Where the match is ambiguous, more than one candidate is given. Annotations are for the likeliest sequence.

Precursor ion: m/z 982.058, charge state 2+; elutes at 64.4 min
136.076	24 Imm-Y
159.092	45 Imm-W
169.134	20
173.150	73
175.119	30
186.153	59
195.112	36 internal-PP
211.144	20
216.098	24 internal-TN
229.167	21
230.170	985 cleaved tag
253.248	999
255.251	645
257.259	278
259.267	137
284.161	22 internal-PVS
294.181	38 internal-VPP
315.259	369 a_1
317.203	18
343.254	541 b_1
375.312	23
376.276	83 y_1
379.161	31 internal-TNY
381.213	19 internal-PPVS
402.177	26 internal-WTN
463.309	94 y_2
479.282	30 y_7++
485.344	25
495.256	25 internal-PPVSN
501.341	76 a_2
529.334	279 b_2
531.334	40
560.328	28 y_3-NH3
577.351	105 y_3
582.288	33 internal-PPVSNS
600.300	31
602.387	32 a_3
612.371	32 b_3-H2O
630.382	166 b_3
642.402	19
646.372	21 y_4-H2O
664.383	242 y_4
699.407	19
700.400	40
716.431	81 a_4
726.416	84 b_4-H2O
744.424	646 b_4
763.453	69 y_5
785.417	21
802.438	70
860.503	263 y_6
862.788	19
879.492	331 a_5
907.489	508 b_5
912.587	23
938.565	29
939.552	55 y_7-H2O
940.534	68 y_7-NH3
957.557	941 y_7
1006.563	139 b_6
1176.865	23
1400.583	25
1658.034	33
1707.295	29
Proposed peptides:
#1 (tmt)-IWTNYVPPVSNSK(tmt)	near certain, 99%
Calculated monoisotopic mass: 1962.0980 Da | Explained intensity: 70% | Measured neutral mass: 1962.101 Da

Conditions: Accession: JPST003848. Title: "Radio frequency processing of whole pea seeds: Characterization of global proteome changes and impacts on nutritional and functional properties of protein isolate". Sample: Lathyrus oleraceus subsp. oleraceus. Yellow pea seeds were treated with radio frequency processing and the protein isolate was analysed by TMT-labelled global proteomics. Runs are fractions of two TMT plexes; the mixed conditions are labelled within each run. Sample conditions: material: seed protein isolate. The sample was digested using trypsin. Spectrometer: Q Exactive.